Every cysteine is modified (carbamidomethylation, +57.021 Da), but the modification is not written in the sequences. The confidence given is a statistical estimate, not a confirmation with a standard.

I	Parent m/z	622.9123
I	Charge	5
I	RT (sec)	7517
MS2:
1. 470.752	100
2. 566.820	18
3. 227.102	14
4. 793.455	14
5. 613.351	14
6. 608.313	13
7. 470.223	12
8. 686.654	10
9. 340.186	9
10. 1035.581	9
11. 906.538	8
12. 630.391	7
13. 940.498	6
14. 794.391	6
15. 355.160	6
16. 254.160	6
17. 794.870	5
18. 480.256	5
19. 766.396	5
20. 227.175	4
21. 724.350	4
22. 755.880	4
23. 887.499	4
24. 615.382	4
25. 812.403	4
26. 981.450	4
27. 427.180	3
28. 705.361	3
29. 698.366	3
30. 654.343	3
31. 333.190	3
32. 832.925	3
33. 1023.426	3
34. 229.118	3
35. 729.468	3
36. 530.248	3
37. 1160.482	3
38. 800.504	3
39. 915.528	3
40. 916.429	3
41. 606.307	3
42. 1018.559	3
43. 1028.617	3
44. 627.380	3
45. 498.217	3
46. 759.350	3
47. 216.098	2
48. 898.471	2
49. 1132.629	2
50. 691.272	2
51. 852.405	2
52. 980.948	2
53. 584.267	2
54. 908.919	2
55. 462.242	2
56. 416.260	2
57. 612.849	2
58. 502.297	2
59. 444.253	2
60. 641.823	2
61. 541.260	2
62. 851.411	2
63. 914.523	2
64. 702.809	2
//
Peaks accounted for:
* 333.190 = y2
* 940.498 = y7
* 470.752 = y7^2+
* 606.307 = y10^2+
* 705.361 = y12^2+
* 340.186 = b3
* 654.343 = b6
* 898.471 = b8
* 794.391 = b14^2+
* 851.411 = b15^2+
* 724.350 = b20^3+
* 462.242 = y7-NH3^2+
* 355.160 = int. PEQ
* 470.223 = int. PTGVD
* 480.256 = int. PRPE
* 541.260 = int. PEQSV
* 608.313 = int. PRPEQ
Proposed sequence: IPEQSVIMLHACAHNPTGVDPRPEQWK
Match probability: 90%
Chemical formula: C136H212N40O40S2
Error: +0.8 ppm
Share of listed intensity explained: 46%
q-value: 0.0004
From protein: Aspartate aminotransferase (GOT2, A0A671UCE4)
Position in protein: 199-225
Protein's organism: Sparus aurata
Precursor neutral mass: 3109.525 Da
Residues whose order the peaks leave open: I1-E3, Q4-V6, I7-M8, L9-H14, P16-T17, G18-D20, P21-Q25, W26-K27
Looks chimeric with: LPEIYTILQR/2 at m/z 623.36, with y3 416.260, y5 630.391, y6 793.455, y7 906.538, y8 1035.581, y9 1132.629

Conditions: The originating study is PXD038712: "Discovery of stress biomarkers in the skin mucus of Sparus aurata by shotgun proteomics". organism=Sparus aurata. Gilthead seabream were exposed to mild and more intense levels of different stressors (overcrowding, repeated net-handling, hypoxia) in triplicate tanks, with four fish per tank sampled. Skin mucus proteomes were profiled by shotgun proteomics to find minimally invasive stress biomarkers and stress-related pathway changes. Recorded for this sample: material: skin mucus; treatment: hypoxia. The digesting enzyme was trypsin. The peptides were measured on Q Exactive.